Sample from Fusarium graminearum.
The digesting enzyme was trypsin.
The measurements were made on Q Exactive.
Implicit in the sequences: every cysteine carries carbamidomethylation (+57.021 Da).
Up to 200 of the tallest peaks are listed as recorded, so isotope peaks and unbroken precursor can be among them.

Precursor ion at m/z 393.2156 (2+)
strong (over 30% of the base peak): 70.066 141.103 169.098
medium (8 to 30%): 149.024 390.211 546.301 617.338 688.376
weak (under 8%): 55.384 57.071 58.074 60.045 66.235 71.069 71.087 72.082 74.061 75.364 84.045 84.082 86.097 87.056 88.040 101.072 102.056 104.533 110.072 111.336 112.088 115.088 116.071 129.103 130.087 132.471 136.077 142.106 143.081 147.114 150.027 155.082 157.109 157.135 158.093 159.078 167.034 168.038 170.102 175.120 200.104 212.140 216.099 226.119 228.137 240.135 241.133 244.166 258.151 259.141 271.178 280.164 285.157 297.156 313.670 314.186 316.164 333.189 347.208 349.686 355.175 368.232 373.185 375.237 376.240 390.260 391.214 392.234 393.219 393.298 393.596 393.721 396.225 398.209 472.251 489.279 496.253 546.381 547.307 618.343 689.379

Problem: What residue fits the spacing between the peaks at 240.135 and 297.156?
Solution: Gap 57.021: glycine (G), residue mass 57.021.

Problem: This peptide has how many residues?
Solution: A total of 9 residues.

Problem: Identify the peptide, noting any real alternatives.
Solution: PAAGVGGTR (prob. 0.99)

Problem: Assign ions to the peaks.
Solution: y1 +R = 175.120, y3 +GT = 333.189, y4 +G = 390.211, y5 +V = 489.279, y6 +G = 546.301, y7 +A = 617.338, y8 +A = 688.376, b2 +PA = 169.098, b3 +A = 240.135, b4 +G = 297.156, b5 +V = 396.225, y1-H2O = 157.109, y1-NH3 = 158.093, y2-NH3 = 259.141, y3-NH3 = 316.164, y4-NH3 = 373.185, y5-NH3 = 472.251, a2 = 141.103, a3 = 212.140, a5 = 368.232, precursor^2 = 393.219, int. AA-CO = 115.088, int. AA = 143.081, int. GT = 159.078, int. AAG = 200.104, int. GGT = 216.099, int. AGV = 228.137, int. AGVG = 285.157, immonium P = 70.066, immonium V = 72.082, immonium T = 74.061, immonium R-NH3 = 112.088, immonium P isotope = 71.069, a2 isotope = 142.106, b2 isotope = 170.102, y4 isotope = 391.214, precursor^2 isotope = 393.721, y6 isotope = 547.307, y7 isotope = 618.343, y8 isotope = 689.379

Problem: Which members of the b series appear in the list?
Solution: b2, b3, b4 and b5.

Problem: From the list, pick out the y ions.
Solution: y1, y3, y4, y5, y6, y7 and y8.

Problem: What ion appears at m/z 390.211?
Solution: The m/z 390.211 peak is y4, meaning the last 4 residues (GGTR), charge 1+.